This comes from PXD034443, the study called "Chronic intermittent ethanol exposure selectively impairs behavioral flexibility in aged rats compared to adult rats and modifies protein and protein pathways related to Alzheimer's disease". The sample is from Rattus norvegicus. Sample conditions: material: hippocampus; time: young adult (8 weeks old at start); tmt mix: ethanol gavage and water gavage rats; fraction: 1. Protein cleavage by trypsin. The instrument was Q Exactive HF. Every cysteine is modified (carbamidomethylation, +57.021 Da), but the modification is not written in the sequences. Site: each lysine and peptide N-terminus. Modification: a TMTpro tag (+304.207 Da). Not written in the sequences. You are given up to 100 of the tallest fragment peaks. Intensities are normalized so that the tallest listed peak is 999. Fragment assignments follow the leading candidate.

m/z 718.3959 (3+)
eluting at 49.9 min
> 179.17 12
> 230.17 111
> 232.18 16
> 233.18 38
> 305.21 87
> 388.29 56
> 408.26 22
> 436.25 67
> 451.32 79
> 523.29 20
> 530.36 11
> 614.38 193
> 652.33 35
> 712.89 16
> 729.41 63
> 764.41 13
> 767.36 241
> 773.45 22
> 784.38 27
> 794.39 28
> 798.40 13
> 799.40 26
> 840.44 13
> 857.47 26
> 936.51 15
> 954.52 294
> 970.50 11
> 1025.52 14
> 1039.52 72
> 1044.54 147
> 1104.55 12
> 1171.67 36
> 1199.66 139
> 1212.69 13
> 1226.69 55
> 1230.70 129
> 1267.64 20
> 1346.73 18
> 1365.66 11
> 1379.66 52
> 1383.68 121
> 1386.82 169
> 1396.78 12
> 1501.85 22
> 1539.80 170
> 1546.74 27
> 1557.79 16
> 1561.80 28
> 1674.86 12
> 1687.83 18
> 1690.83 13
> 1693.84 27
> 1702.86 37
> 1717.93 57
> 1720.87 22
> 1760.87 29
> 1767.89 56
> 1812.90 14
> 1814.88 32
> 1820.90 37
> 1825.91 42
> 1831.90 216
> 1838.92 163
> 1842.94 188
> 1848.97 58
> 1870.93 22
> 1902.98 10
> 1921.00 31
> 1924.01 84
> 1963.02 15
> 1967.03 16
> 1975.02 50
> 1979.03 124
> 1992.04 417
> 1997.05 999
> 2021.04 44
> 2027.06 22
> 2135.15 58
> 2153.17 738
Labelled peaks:
305.21: cleaved tag
408.26: a1
436.25: b1
451.32: y1
523.29: b2
614.38: y2
652.33: b3
712.89: b7 2+
729.41: y3
764.41: internal SEDK
767.36: b4
773.45: internal DKPQ
840.44: y4-NH3
857.47: y4
936.51: y5-H2O
954.52: y5
1171.67: a5
1199.66: b5
1386.82: y6
1501.85: y7
1539.80: b8
1674.86: a9
1702.86: b9
1717.93: y9
2153.17: precursor
Best match: MSEDKPQDYK
P(correct): 0.99
Mods: only the fixed ones
Formula: C76[13C]21H156N16[15N]6O29S
Calculated monoisotopic mass: 2152.1656 Da
Precursor mass error: +0.1 ppm
Share of listed intensity explained: 40%
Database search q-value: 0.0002
Order not shown by the fragments: none